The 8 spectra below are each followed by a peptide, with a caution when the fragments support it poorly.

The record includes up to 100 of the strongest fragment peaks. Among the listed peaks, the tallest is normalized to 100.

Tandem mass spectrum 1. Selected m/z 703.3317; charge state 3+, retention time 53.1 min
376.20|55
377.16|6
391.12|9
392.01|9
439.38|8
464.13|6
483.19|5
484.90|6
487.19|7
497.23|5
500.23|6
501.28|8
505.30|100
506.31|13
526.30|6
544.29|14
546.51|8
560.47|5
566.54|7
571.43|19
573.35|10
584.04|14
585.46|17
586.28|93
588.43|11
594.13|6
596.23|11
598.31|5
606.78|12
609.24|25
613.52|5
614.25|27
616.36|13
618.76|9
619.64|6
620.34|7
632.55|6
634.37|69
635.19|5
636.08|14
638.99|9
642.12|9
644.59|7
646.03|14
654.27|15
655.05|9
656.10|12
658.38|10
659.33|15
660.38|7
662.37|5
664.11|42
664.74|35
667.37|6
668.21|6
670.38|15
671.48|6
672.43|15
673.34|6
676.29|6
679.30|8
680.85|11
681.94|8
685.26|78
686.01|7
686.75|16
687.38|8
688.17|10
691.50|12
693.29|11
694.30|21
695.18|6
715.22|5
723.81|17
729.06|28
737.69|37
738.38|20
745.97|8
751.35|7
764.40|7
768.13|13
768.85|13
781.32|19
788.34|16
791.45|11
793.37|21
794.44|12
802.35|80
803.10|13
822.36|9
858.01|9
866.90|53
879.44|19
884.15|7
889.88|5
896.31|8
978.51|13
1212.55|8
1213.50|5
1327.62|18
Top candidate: LAQM(+15.99)ISDHNDADFEEK(+229.16)
How sure: 0.99
Modified residues: oxidation on M4 and a TMT 6/10/11-plex tag on K16 | Source protein: Ubiquitin-associated protein 2-like (UBAP2L, Q14157)
Interpreted peaks: 376.20 = y1; 505.30 = y2; 634.37 = y3; 781.32 = y4; 896.31 = y5; 667.37 = y9++; 573.35 = b5; 571.43 = b10++; 1212.55 = b11; 606.78 = b11++; 1327.62 = b12; 664.11 = b12++; 737.69 = b13++; 802.35 = b14++; 866.90 = b15++; 616.36 = y3-H2O; 764.40 = y4-NH3; 879.44 = y5-NH3; 858.01 = b15-H2O++; 377.16 = y1 13C; 506.31 = y2 13C; 635.19 = y3 13C; 1213.50 = b11 13C

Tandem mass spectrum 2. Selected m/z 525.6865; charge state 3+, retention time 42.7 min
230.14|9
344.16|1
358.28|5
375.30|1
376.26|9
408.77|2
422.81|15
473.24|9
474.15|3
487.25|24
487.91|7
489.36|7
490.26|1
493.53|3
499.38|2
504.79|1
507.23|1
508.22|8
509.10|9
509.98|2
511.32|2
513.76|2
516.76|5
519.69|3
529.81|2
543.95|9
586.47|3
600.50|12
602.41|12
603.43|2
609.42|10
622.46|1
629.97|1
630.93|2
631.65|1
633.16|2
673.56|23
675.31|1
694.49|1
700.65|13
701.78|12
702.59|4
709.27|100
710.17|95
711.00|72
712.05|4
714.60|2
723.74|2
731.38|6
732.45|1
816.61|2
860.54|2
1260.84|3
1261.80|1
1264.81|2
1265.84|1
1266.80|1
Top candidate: (+229.16)-KK(+229.16)EELLK(+229.16)
How sure: 0.65
Could also be: K(+229.16)K(+229.16)EEIIK(+229.16) - 0.20; K(+229.16)K(+229.16)EELLK(+229.16) - 0.10
Interpreted peaks (best match): 376.26 = y1; 489.36 = y2; 602.41 = y3; 731.38 = y4; 860.54 = y5; 609.42 = y6++; 422.81 = b3++; 487.25 = b4++; 543.95 = b5++; 600.50 = b6++ or y6-H2O++; 519.69 = precursor-H2O+++; 490.26 = y2 13C; 603.43 = y3 13C; 732.45 = y4 13C

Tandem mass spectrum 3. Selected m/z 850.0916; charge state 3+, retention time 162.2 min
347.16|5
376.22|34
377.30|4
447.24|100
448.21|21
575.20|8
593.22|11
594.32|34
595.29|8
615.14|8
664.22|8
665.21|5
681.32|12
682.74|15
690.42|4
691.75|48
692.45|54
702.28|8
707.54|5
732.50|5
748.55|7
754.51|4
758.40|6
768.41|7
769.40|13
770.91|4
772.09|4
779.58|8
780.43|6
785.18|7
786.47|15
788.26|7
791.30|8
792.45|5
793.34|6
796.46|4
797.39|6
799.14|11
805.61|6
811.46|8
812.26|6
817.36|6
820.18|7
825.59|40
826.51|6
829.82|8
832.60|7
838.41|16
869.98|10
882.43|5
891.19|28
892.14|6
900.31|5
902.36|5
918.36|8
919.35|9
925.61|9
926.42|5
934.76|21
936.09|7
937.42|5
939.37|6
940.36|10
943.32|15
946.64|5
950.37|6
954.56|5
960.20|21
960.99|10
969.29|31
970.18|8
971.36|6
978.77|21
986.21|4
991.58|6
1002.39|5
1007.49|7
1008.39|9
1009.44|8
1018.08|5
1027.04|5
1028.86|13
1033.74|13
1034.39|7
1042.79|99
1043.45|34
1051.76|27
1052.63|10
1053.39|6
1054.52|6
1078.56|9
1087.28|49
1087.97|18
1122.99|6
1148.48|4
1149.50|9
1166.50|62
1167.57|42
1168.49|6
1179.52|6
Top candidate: DSGSFVAFQNIPGSELMSSFAK(+229.16)
How sure: 0.99
Modified residues: a TMT 6/10/11-plex tag on K22 | Source protein: Lamina-associated polypeptide 2, isoform alpha (TMPO, P42166)
Interpreted peaks: 376.22 = y1; 447.24 = y2; 594.32 = y3; 681.32 = y4; 768.41 = y5; 691.75 = y11++; 748.55 = y12++; 943.32 = y15++; 978.77 = y16++; 347.16 = b4; 593.22 = b6; 664.22 = b7; 811.46 = b8; 939.37 = b9; 1166.50 = b11; 825.59 = b16++; 891.19 = b17++; 1051.76 = b20++; 1087.28 = b21++; 793.34 = b8-H2O; 925.61 = b18-H2O++; 934.76 = b18++ or y15-NH3++; 377.30 = y1 13C; 448.21 = y2 13C; 595.29 = y3 13C; 1167.57 = b11 13C

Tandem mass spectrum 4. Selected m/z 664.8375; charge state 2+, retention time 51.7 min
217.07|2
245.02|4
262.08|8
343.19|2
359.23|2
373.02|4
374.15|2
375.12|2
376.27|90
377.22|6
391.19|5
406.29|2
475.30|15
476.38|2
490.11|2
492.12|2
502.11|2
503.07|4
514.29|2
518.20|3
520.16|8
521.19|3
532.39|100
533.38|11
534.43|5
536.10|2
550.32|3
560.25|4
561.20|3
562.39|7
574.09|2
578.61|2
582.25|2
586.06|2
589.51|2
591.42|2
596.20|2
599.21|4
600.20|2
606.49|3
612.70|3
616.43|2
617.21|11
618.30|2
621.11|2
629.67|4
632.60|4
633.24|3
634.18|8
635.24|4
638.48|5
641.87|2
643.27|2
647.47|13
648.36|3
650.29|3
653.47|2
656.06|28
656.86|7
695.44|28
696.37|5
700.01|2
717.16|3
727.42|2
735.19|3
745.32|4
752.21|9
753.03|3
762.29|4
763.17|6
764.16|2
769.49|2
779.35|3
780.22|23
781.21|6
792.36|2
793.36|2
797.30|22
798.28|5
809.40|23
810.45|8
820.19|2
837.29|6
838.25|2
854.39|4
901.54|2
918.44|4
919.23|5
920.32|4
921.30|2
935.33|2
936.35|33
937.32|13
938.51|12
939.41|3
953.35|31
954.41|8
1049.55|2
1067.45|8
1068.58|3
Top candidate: FNEENYGVK(+229.16)
How sure: 0.99
Modified residues: a TMT 6/10/11-plex tag on K9 | Source protein: Ataxin-2-like protein (ATXN2L, Q8WWM7)
Interpreted peaks: 376.27 = y1; 475.30 = y2; 532.39 = y3; 695.44 = y4; 809.40 = y5; 938.51 = y6; 1067.45 = y7; 262.08 = b2; 391.19 = b3; 520.16 = b4; 634.18 = b5; 797.30 = b6; 854.39 = b7; 953.35 = b8; 245.02 = b2-NH3; 373.02 = b3-H2O; 502.11 = b4-H2O; 503.07 = b4-NH3; 617.21 = b5-NH3; 779.35 = b6-H2O; 780.22 = b6-NH3; 837.29 = b7-NH3; 935.33 = b8-H2O; 936.35 = b8-NH3; 656.06 = precursor-H2O++; 377.22 = y1 13C; 476.38 = y2 13C; 521.19 = b4 13C; 533.38 = y3 13C; 618.30 = b5-NH3 13C; 635.24 = b5 13C; 696.37 = y4 13C; 781.21 = b6-NH3 13C; 798.28 = b6 13C; 810.45 = y5 13C; 838.25 = b7-NH3 13C; 937.32 = b8-NH3 13C; 939.41 = y6 13C; 954.41 = b8 13C; 1068.58 = y7 13C

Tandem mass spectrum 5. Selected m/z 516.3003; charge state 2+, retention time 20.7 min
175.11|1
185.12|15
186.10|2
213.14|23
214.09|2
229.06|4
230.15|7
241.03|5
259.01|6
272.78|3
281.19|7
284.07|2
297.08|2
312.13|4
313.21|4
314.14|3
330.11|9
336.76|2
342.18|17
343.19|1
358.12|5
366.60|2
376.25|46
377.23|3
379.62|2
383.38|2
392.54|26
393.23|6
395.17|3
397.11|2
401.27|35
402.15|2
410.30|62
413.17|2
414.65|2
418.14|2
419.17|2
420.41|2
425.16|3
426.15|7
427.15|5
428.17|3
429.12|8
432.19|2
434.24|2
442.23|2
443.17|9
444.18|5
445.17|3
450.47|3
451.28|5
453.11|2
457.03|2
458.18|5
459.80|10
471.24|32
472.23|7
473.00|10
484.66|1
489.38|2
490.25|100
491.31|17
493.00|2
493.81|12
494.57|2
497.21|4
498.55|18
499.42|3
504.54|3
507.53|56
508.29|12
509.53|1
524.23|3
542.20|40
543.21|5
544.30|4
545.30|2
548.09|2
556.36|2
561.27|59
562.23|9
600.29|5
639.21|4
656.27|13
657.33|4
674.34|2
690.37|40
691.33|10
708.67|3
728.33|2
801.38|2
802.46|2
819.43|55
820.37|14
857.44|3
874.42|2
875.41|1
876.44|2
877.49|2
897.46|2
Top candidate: IVEEANK(+229.16)
How sure: 0.99
Modified residues: a TMT 6/10/11-plex tag on K7 | Source protein: Heme oxygenase 2 (HMOX2, P30519)
Interpreted peaks: 376.25 = y1; 490.25 = y2; 561.27 = y3; 690.37 = y4; 819.43 = y5; 410.30 = y5++; 459.80 = y6++; 213.14 = b2; 342.18 = b3; 471.24 = b4; 542.20 = b5; 656.27 = b6; 801.38 = y5-H2O; 453.11 = b4-H2O; 524.23 = b5-H2O; 639.21 = b6-NH3; 185.12 = a2; 507.53 = precursor-H2O++; 377.23 = y1 13C; 491.31 = y2 13C; 543.21 = b5 13C; 562.23 = y3 13C; 657.33 = b6 13C; 691.33 = y4 13C; 820.37 = y5 13C

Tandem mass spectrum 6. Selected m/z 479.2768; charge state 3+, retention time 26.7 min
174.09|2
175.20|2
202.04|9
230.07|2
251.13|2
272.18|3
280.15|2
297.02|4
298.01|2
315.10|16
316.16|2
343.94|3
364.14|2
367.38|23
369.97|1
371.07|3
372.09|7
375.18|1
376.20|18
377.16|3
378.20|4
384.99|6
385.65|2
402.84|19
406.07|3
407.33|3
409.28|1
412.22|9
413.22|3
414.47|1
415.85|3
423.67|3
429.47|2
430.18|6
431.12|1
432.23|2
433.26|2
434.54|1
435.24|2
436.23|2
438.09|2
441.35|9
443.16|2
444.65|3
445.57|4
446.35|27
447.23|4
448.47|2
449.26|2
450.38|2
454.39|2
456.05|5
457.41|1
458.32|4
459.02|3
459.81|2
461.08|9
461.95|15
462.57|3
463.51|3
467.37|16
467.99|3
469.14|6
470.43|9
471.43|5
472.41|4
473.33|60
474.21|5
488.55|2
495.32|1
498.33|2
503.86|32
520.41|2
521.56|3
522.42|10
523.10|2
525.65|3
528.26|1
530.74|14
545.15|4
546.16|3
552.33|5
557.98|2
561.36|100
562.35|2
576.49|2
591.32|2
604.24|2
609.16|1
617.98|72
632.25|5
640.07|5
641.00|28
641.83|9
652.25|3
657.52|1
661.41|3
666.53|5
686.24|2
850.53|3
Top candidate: NSLDDSAK(+229.16)K(+229.16)
How sure: 0.99
Modified residues: a TMT 6/10/11-plex tag on K8 and a TMT 6/10/11-plex tag on K9 | Source protein: Signal peptidase complex subunit 2 (SPCS2, Q15005)
Interpreted peaks: 376.20 = y1; 367.38 = y2++; 402.84 = y3++; 446.35 = y4++; 503.86 = y5++; 561.36 = y6++; 617.98 = y7++; 661.41 = y8++; 441.35 = y8+++; 202.04 = b2; 315.10 = b3; 430.18 = b4; 545.15 = b5; 632.25 = b6; 530.74 = b8++; 174.09 = a2; 412.22 = y7+++ or b4-H2O; 473.33 = precursor-H2O+++; 377.16 = y1 13C; 431.12 = b4 13C

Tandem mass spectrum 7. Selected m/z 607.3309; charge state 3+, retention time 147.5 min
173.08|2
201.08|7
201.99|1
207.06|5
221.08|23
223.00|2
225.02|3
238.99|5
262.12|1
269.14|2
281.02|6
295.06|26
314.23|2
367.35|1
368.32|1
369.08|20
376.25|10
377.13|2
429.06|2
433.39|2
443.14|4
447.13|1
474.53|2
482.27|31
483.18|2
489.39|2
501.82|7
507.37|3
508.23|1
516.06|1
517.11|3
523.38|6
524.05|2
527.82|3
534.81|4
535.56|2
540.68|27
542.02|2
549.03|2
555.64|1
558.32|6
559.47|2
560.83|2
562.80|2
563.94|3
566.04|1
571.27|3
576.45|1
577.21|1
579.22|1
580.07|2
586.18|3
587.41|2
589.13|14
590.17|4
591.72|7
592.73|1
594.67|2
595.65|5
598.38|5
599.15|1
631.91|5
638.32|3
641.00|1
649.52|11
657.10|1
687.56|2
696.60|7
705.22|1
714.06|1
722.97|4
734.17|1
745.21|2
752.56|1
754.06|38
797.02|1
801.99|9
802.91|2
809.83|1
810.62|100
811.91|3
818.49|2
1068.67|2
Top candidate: SIIDEFLHINDFK(+229.16)
How sure: 0.99
Modified residues: a TMT 6/10/11-plex tag on K13 | Source protein: Eukaryotic translation initiation factor 4 gamma 3 (EIF4G3, O43432)
Interpreted peaks: 376.25 = y1; 523.38 = y2; 638.32 = y3; 501.82 = y6++; 631.91 = y8++; 696.60 = y9++; 754.06 = y10++; 810.62 = y11++; 540.68 = y11+++; 201.08 = b2; 314.23 = b3; 1068.67 = b9; 591.72 = b10++; 649.52 = b11++; 722.97 = b12++; 173.08 = a2; 377.13 = y1 13C

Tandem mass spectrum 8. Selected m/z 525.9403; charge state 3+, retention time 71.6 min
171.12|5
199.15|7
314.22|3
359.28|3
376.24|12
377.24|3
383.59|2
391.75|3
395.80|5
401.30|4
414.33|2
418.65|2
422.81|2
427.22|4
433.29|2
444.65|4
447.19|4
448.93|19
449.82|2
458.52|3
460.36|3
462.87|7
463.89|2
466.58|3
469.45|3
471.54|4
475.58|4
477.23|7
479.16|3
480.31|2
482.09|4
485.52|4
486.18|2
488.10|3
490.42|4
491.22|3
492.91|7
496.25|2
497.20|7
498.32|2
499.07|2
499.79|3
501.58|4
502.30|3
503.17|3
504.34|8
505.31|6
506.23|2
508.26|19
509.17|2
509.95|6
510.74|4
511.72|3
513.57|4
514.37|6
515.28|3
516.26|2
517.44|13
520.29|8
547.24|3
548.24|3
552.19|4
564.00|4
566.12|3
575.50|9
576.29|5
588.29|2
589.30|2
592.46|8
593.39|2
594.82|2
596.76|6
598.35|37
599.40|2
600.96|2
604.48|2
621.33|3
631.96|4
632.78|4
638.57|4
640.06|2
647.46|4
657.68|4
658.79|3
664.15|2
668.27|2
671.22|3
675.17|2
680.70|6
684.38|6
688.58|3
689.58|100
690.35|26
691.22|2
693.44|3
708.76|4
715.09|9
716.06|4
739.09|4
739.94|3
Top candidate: VVDLM(+15.99)AHMASK(+229.16)E
How sure: 0.65
Could also be: VVDLMAHM(+15.99)ASK(+229.16)E - 0.35
Localization is not certain.
Source protein: Glyceraldehyde-3-phosphate dehydrogenase (GAPDH, P04406)
Interpreted peaks (best match): 575.50 = y8++; 689.58 = y10++; 199.15 = b2; 427.22 = b4; 715.09 = b11++; 520.29 = precursor-H2O+++

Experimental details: organism=Homo sapiens. Chemoproteomic target identification for a tau-aggregate clearing compound: SH-SY5Y cells were treated with photoaffinity/alkyne probe compounds with or without excess competitor compound, and probe-labelled proteins were enriched and quantified by TMT multiplexing. The study aims to find the protein targets (e.g. ER thioredoxin-domain proteins) that mediate tau aggregate clearance. Conditions of this sample: strain: SH-SY5Y; material: cell lysate; extract: streptavidin enrichment of probe-labelled proteins. Digestion was done with trypsin. Run on Orbitrap Fusion Lumos, fragmented with CID. Fragment tolerance: 0.5 m/z.